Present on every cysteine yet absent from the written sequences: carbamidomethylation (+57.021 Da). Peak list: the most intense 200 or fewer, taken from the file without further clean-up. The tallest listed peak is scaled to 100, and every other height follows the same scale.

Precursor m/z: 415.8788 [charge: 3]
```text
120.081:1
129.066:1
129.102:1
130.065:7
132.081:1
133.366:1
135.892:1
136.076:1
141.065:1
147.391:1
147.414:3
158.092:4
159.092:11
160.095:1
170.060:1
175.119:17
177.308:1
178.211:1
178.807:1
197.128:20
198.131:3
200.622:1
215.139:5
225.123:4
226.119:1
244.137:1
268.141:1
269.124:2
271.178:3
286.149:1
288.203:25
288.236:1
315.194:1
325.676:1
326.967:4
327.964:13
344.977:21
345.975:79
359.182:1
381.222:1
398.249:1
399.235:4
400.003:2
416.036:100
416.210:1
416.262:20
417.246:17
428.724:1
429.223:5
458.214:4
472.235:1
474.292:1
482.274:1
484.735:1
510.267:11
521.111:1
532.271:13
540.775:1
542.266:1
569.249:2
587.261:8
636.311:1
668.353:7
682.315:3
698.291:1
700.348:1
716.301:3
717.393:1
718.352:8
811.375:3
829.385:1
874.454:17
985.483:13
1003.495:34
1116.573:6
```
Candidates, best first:
  ELERWDELR (confidence 0.99)
Chemical formula: C54H84N16O18; Explained intensity: 36%; Protein match: Sorting nexin-2 isoform X1 (LOC113504885, A0A7E5WRC0); Location: 422-430
Matched peaks:
m/z 175.119: y1
m/z 288.203: y2
m/z 532.271: y4
m/z 718.352: y5
m/z 874.454: y6
m/z 1003.495: y7
m/z 1116.573: y8
m/z 829.385: b6
m/z 158.092: y1-NH3
m/z 271.178: y2-NH3
m/z 399.235: y3-H2O
m/z 700.348: y5-H2O
m/z 428.724: y6-H2O^2+
m/z 985.483: y7-H2O
m/z 225.123: b2-H2O
m/z 510.267: b4-H2O
m/z 811.375: b6-H2O
m/z 215.139: a2
m/z 268.141: internal ER-H2O
m/z 286.149: internal ER
m/z 458.214: internal RWD
m/z 587.261: internal ERWD
m/z 159.092: Imm-W
m/z 160.095: Imm-W M+1

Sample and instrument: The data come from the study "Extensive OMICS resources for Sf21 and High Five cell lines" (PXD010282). Species in the dataset: Spodoptera frugiperda and Trichoplusia ni. Sample conditions: strain: High Five; material: cells; extract: tryptic peptides, high pH reversed-phase prefractionated; method: MaxQuant Andromeda peak list, HCD FTMS. The peptides result from digestion with trypsin. The peak lists were processed by MaxQuant, which moves fragments of known charge to their 1+ m/z.